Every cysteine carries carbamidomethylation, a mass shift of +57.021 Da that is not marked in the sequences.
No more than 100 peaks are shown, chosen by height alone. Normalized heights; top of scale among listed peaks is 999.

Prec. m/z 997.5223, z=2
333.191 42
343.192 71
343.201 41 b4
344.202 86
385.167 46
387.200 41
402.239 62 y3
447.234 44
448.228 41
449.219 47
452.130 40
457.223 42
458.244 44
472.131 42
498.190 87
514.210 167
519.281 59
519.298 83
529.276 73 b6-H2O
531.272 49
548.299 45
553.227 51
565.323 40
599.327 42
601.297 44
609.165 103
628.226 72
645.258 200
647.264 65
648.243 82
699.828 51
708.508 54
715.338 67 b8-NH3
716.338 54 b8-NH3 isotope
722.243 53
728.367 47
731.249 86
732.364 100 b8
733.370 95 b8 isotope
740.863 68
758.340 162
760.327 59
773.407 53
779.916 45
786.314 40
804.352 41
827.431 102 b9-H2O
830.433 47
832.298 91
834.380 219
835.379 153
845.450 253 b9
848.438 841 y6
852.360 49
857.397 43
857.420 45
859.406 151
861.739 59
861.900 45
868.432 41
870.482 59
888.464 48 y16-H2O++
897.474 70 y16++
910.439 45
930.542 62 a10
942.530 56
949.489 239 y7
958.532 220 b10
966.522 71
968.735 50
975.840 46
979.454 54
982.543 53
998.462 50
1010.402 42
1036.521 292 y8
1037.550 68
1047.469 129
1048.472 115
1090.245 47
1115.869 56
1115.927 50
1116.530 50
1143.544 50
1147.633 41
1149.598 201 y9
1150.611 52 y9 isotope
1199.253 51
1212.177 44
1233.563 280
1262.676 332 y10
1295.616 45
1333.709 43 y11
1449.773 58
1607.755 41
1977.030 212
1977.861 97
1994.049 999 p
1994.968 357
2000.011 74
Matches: {"VTAAGFNALLSTPWYLNR": 0.99}
Formula: C93H140N24O25 | Theoretical neutral mass: 1993.0421 Da | Precursor mass error: -6.1 ppm | Matched intensity: 42% | Bonds covered: 9 of 17 | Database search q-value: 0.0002 | Stretches of unproven order: V1-T2, G5-N7, P13-Y15, L16-R18

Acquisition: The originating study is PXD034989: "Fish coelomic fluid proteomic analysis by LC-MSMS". Enzyme used for proteolysis: trypsin. Spectra were acquired on timsTOF Pro.